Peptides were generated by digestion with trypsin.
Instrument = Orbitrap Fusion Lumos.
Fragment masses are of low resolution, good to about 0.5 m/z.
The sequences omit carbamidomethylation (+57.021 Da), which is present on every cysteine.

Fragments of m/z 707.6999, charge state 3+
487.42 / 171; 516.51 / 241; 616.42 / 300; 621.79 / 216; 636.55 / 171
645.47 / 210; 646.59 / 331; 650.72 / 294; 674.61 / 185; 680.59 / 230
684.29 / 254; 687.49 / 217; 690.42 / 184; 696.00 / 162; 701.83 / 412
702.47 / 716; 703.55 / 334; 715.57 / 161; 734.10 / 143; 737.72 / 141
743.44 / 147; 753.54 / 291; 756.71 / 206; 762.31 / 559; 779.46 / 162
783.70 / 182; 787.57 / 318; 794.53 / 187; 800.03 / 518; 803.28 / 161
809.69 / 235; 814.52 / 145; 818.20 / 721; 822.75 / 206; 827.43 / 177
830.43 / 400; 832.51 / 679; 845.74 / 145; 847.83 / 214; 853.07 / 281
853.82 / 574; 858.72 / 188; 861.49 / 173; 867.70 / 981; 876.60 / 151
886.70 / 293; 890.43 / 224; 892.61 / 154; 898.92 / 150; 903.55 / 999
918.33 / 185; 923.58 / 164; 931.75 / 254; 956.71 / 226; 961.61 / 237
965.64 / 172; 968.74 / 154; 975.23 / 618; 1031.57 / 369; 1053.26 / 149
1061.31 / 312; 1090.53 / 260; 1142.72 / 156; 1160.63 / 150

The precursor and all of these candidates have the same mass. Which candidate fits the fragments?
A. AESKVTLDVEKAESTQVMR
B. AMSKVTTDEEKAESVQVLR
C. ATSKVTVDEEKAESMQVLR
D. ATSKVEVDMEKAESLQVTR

D, that is, ATSKVEVDMEKAESLQVTR. Matching b and y ions: 6 for A, 5 for B, 8 for C and 21 for D.

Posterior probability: 99%
Identified fragments: {"487.42": "b5", "516.51": "y9++", "616.42": "y5 or b6", "636.55": "b12-H2O++", "645.47": "b12++", "646.59": "y11++", "687.49": "a7", "701.83": "precursor-H2O+++", "753.54": "y13++ or b14++", "814.52": "y7-H2O", "818.20": "y14++", "830.43": "b8", "832.51": "y7", "867.70": "y15++", "903.55": "y8", "923.58": "b17++", "931.75": "y16++", "961.61": "b9", "975.23": "y17++", "1031.57": "y9", "1090.53": "b10", "1160.63": "y10"}